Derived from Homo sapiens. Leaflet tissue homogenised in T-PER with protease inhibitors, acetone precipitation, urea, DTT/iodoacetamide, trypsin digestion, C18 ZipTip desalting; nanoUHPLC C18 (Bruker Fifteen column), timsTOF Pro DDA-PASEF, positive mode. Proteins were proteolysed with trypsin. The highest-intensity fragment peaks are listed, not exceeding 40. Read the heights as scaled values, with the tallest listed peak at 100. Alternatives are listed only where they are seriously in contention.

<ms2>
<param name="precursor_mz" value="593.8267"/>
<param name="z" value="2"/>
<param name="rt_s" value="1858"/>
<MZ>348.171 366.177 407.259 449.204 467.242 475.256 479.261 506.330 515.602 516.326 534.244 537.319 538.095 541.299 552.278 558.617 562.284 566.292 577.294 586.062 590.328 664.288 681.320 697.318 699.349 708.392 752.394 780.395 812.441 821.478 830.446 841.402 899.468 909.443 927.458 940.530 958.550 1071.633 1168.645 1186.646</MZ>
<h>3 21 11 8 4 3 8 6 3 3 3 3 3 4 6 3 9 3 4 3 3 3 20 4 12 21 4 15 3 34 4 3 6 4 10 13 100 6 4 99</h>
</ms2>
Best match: DLHLSDVFLK, 99%
Mods: none
Formula: C55H87N13O16
Mass error: -0.4 ppm
Explained intensity: 62%
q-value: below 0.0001
Organism: Homo sapiens
Measured neutral mass: 1185.639 Da
Residues whose order the peaks leave open: L2-H3, L9-K10
Interpreted peaks: 1186.646 = precursor; 821.478 = y7; 366.177 = b3; 708.392 = y6; 681.320 = b6; 780.395 = b7; 940.530 = y8-H2O; 407.259 = y3; 927.458 = b8; 449.204 = int SDVF; 479.261 = b4; 506.330 = y4; 1071.633 = y9; 899.468 = a8; 752.394 = a7; 909.443 = b8-H2O; 475.256 = int DVFL; 348.171 = b3-H2O; 566.292 = b5